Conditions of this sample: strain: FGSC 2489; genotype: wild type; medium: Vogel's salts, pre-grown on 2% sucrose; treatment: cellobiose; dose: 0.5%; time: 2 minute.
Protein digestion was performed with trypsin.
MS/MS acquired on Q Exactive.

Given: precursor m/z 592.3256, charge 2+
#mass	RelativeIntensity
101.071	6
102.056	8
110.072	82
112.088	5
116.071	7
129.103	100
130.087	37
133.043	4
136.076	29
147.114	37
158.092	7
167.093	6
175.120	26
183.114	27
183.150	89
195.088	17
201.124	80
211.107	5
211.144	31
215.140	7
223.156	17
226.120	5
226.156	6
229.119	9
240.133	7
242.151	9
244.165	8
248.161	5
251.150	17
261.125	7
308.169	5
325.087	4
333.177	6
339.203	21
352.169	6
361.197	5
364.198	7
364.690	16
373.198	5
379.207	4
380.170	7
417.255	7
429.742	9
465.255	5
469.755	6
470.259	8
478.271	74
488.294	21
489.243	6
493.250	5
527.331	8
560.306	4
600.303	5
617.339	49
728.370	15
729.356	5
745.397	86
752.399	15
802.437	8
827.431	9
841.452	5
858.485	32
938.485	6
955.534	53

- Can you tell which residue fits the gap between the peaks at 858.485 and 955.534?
  Subtraction gives 97.049, which matches the residue mass of proline (P) (97.053).

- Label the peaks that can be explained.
  147.114 -> y1, 417.255 -> y3, 488.294 -> y4, 617.339 -> y5, 745.397 -> y6, 373.198 -> y6^2+, 858.485 -> y7, 429.742 -> y7^2+, 955.534 -> y8, 478.271 -> y8^2+, 229.119 -> b2, 129.103 -> y1-H2O, 130.087 -> y1-NH3, 600.303 -> y5-NH3, 728.370 -> y6-NH3, 364.198 -> y6-H2O^2+, 364.690 -> y6-NH3^2+, 841.452 -> y7-NH3, 469.755 -> y8-NH3^2+, 211.107 -> b2-H2O, 102.056 -> a1, 201.124 -> a2, 183.150 -> internal PL-CO, 211.144 -> internal PL, 242.151 -> internal LQ, 339.203 -> internal PLQ, 101.071 -> Q immonium, 112.088 -> R-NH3 immonium

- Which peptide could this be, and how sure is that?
  EVPLQEANRK
Estimated probability: 0.99

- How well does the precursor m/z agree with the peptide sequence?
  By calculation the m/z is 592.3251, which means an error of +0.8 ppm.

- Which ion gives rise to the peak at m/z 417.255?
  m/z 417.255 corresponds to y3, i.e. the last 3 residues (NRK), charge 1+.

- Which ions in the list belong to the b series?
  b2.